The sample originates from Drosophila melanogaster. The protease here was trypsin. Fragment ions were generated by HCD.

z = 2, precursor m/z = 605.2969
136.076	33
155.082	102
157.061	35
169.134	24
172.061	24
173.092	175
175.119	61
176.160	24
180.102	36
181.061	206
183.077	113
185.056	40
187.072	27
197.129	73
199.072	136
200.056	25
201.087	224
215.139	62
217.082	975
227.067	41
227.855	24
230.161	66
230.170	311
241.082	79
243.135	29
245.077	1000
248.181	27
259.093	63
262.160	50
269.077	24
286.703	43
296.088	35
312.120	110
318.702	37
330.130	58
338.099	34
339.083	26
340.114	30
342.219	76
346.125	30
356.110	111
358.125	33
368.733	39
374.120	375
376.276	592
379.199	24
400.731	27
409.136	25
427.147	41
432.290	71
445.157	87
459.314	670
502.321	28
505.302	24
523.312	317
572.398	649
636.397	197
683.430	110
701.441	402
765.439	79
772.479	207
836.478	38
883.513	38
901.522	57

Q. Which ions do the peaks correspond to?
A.
  173.092 int(EA-CO)
  183.077 int(EA-H2O)
  201.087 int(EA)
  215.139 int(EL-CO)
  217.082 a2
  227.067 b2-H2O
  230.170 cleaved tag
  241.082 int(EE-H2O)
  243.135 int(EL)
  245.077 b2
  259.093 int(EE)
  312.120 int(EEA-H2O)
  330.130 int(EEA)
  346.125 a3
  356.110 b3-H2O
  374.120 b3
  376.276 y1
  427.147 b4-H2O
  445.157 b4
  459.314 y2-CH4SO
  505.302 y2-H2O
  523.312 y2
  572.398 y3-CH4SO
  636.397 y3
  701.441 y4-CH4SO
  765.439 y4
  772.479 y5-CH4SO
  836.478 y5
  901.522 y6-CH4SO

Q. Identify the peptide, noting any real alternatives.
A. DEEAELM(+15.99)K(+229.16)
Match probability: 0.99
Other candidates: none found